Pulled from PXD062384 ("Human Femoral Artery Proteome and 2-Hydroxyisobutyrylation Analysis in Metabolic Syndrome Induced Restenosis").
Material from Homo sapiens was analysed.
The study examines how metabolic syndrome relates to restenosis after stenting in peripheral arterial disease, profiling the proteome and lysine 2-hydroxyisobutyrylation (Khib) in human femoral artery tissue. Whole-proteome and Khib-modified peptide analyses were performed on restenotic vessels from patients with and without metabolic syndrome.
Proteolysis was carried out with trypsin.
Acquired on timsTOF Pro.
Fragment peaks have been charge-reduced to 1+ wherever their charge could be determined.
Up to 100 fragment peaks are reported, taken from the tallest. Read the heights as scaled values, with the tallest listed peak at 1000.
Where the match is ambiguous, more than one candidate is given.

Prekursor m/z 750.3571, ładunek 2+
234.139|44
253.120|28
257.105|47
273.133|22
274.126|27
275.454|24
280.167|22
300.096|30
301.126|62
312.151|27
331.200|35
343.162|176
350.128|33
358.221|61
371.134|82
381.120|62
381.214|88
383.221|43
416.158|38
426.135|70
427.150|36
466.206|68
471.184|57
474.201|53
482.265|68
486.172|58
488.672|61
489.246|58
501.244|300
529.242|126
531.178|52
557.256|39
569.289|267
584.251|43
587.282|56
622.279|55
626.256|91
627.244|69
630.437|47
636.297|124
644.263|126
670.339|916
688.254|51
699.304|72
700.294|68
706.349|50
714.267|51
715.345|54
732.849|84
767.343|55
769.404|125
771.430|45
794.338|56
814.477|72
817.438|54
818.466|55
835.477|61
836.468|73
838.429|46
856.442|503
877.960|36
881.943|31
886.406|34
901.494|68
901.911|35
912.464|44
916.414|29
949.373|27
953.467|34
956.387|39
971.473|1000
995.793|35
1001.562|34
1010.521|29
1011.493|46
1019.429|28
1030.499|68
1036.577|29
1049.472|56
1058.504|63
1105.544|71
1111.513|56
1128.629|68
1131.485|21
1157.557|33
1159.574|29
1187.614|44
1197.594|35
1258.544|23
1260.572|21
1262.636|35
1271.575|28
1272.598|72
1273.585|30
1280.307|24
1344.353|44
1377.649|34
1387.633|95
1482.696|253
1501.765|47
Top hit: LDNWDSVTSTFSK 99%
Mods: none
Monoisotopic mass: 1498.6940 Da
Protein match: Apolipoprotein A-I (APOA1, P02647)
Location: 71-83
Measured neutral mass: 1498.700 Da
Explained peaks: 343.162 (b3+); 381.214 (y3+); 416.158 (internal DNW); 482.265 (y4+); 501.244 (a4+); 529.242 (b4+); 569.289 (y5+); 626.256 (b5-H2O+); 627.244 (b5-NH3+); 636.297 (y11++); 644.263 (b5+); 670.339 (y6+); 714.267 (b6-NH3+); 769.404 (y7+); 838.429 (y8-H2O+); 856.442 (y8+); 953.467 (y9-H2O+); 971.473 (y9+); 1157.557 (y10+); 1271.575 (y11+)